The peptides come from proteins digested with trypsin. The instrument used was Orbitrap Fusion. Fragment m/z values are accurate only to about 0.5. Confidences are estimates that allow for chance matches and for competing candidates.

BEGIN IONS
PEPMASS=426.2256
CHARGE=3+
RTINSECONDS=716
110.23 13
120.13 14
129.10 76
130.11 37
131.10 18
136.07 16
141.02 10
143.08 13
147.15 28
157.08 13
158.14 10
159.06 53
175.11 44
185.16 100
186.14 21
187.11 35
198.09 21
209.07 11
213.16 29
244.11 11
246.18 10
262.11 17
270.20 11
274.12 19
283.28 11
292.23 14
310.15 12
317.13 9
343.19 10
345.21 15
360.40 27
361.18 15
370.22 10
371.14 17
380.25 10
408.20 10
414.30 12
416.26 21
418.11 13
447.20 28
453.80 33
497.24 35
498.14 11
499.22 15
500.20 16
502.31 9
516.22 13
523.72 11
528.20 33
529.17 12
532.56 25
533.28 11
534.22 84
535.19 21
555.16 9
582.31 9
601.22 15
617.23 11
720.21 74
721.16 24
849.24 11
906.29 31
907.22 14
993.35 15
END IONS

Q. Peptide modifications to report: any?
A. None to report.

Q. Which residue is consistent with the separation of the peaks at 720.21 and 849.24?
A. Taking the difference yields 129.03, in agreement with glutamate (E), residue mass 129.04.

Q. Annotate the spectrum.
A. 175.11 y1 +R | 447.20 y4 +SGK | 534.22 y5 +S | 720.21 y6 +W | 849.24 y7 +E | 906.29 y8 +G | 453.80 y8(2+) | 993.35 y9 +S | 497.24 y9(2+) | 532.56 y10(2+) +A | 582.31 y11(2+) +V | 213.16 b2 +LV | 371.14 b4 +AS | 157.08 y1-H2O | 516.22 y5-H2O | 270.20 b6-H2O(2+) | 185.16 a2 | 343.19 y3-NH3 or a4 | 159.06 imm. W | 535.19 y5 M+1 | 721.16 y6 M+1 | 907.22 y8 M+1

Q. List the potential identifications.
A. LVASGEWSSGKR (confidence 0.99)